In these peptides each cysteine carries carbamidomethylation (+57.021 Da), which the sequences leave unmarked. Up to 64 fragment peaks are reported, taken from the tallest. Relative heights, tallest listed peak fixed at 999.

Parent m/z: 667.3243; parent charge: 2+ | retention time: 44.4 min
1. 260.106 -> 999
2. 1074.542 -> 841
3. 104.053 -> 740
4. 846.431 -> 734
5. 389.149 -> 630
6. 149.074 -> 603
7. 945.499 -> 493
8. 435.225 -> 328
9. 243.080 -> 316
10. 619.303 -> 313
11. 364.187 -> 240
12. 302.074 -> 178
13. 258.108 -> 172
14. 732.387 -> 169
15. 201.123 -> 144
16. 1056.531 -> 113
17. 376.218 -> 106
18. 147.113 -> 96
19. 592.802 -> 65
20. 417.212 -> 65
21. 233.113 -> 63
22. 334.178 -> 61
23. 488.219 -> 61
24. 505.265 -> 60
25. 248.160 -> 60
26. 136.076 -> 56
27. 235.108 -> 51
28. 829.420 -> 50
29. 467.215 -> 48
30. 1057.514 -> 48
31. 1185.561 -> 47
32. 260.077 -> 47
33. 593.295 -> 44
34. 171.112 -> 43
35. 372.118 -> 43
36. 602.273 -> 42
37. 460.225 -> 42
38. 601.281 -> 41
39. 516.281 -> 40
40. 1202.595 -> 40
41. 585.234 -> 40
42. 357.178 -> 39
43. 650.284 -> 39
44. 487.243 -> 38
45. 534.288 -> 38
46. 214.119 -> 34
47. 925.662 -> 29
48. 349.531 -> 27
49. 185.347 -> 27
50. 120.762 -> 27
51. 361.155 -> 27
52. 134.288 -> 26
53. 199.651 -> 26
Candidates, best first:
* MQEVNLNEQTK (prob. 99%)
PTMs: none
Molecular formula: C54H92N16O21S
Theoretical neutral mass: 1332.6344 Da
Share of listed intensity explained: 73%
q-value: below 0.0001
Source protein: IpaB/EvcA family protein (BSQ49_02335, A0A3Q8CSA8)
Taxon: Liquorilactobacillus hordei
Observed mass: 1332.634 Da
Order not fixed by the main ion series: none
Explained peaks: 104.05 -> imm. M; 147.11 -> y1; 214.12 -> VN internal; 243.08 -> b2-NH3; 248.16 -> y2; 258.11 -> QE internal; 260.11 -> b2; 357.18 -> QEV internal; 361.16 -> a3; 372.12 -> b3-NH3; 376.22 -> y3; 389.15 -> b3; 460.23 -> a4; 488.22 -> b4; 505.27 -> y4; 585.23 -> b5-NH3; 592.80 -> y10-H2O++; 593.30 -> y10-NH3++; 602.27 -> y5-NH3; 619.30 -> y5; 732.39 -> y6; 846.43 -> y7; 945.50 -> y8; 1056.53 -> y9-H2O; 1057.51 -> y9-NH3; 1074.54 -> y9; 1202.60 -> y10

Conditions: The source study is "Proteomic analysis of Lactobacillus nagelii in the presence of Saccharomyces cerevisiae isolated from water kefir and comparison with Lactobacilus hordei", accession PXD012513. Sample conditions: organism: Liquorilactobacillus hordei; strain: TMW 1.1822; material: whole culture cells; treatment: none (single culture); time: 10 hour; medium: water kefir medium. Digestion of the proteins employed trypsin. The instrument in this experiment was Q Exactive HF; ions were fragmented by HCD.